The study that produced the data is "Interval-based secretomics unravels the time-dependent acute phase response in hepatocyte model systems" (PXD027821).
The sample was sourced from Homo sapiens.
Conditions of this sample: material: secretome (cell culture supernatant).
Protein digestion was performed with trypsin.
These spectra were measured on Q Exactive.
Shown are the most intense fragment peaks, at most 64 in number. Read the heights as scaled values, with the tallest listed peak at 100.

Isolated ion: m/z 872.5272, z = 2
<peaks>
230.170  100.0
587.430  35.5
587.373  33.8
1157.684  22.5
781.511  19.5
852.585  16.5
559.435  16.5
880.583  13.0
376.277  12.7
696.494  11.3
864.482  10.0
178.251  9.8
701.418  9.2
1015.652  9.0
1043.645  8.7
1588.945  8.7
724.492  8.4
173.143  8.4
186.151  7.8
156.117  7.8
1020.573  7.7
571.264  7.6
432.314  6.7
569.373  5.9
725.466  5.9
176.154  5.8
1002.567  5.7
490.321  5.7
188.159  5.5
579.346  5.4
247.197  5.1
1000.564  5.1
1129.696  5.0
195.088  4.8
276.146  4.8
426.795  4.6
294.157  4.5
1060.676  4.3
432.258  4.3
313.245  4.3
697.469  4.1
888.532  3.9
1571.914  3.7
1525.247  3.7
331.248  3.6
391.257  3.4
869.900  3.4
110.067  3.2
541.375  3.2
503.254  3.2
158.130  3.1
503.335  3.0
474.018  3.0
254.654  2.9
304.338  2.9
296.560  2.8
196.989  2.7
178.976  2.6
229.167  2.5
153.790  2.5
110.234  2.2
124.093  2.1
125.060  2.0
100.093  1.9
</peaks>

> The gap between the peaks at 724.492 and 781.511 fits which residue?
Observed 57.019, residue mass 57.021, matched to glycine (G).

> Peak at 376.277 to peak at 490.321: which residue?
The spacing of 114.044 matches asparagine (N), whose residue mass is 114.043.

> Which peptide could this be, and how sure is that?
#1 (tmt)-K(tmt)HGVYNPNK(tmt) (secure)

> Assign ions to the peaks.
int HG	195.09
whole tag	230.17
int HGV	294.16
y1	376.28
y2	490.32
a1	559.44
b6++	579.35
y3	587.37
b1	587.43
a2	696.49
y4	701.42
b2	724.49
b3	781.51
a4	852.59
y5	864.48
b4	880.58
a5	1015.65
y7	1020.57
b5	1043.65
a6	1129.70
b6	1157.68